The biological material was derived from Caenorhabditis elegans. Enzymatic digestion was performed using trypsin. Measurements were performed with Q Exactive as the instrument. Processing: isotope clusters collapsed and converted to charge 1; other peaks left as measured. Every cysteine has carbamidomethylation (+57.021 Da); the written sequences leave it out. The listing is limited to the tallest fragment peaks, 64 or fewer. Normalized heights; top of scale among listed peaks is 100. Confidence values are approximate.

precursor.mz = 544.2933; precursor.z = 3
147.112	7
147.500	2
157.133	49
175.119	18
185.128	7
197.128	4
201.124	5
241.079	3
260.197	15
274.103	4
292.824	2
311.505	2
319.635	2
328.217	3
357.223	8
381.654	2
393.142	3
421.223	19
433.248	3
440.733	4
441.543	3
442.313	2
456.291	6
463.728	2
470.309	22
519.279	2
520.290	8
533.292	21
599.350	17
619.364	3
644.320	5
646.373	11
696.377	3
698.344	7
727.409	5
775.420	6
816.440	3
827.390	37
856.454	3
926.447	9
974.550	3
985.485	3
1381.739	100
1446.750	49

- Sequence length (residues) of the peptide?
  Residues: 14.

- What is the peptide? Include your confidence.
  RLSIEQEEITGDLK
Match probability: 99%
Alternatives: -

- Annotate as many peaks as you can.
  147.112 y1+; 260.197 y2+; 274.103 TGD internal; 357.223 b3+; 442.313 a4+; 470.309 b4+; 533.292 y5+; 599.350 b5+; 646.373 y6+; 727.409 b6+; 775.420 y7+; 856.454 b7+; 985.485 b8+

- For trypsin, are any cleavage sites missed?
  1 missed: after R1.

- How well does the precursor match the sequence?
  The m/z should be 544.2931 in theory, so the error is +0.4 ppm.